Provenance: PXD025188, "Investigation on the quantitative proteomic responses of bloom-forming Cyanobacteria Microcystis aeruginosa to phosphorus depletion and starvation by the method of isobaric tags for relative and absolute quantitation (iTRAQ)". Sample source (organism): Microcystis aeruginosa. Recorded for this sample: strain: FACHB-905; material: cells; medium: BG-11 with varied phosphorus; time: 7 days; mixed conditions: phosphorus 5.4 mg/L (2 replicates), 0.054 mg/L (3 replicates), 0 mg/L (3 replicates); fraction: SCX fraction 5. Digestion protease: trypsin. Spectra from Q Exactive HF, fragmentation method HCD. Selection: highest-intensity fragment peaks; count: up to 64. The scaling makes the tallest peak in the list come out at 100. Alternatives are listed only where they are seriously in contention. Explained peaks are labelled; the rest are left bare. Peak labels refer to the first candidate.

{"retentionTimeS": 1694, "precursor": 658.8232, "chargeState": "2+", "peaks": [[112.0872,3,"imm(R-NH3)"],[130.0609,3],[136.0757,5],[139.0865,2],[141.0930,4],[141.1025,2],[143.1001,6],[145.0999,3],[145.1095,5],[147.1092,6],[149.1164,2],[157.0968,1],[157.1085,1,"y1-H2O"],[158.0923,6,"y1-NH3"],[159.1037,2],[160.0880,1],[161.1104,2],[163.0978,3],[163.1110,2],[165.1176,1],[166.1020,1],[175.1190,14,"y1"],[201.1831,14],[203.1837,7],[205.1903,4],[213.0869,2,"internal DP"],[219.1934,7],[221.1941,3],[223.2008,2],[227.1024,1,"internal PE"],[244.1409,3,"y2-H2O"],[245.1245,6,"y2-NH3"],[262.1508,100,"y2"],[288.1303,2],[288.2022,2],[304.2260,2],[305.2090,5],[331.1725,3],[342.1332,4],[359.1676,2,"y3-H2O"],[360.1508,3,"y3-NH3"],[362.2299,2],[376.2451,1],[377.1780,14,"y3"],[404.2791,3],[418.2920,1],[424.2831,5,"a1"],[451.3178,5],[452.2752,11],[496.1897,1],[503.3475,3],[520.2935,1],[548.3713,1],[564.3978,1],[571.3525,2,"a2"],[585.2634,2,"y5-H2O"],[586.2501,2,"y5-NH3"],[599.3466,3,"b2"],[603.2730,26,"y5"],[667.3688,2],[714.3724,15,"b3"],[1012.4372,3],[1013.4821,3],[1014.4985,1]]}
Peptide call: [iTRAQ8plex]-FFDPEN[Deamidated]SR
Confidence in the match: 99%
Also possible: -
Calculated monoisotopic mass: 1315.6351 Da
Mass error: -2.5 ppm
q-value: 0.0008
From protein: Putative peptidase PatA homolog (MAE_00640, B0JFJ9)
Precursor neutral mass: 1315.632 Da